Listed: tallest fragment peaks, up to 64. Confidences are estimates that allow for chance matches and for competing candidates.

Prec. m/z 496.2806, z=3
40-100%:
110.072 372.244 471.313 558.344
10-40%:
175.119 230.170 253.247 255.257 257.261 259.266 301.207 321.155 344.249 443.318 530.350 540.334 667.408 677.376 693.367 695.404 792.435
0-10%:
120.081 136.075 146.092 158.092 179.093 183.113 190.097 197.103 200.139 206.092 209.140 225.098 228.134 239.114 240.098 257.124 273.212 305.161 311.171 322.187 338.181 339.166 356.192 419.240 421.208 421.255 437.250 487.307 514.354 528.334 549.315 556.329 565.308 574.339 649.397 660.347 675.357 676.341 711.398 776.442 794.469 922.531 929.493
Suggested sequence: no peptide assigned

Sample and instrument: Sample organism: Lathyrus oleraceus subsp. oleraceus. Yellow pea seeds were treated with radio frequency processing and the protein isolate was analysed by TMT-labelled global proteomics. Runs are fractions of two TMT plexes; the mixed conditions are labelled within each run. Protein isolate from pea seeds, TMT labelling, fractionation into 8 fractions per plex, LC-MS/MS on Q Exactive. Sample details: material: seed protein isolate. Proteolysis was carried out with trypsin. Spectra from Q Exactive.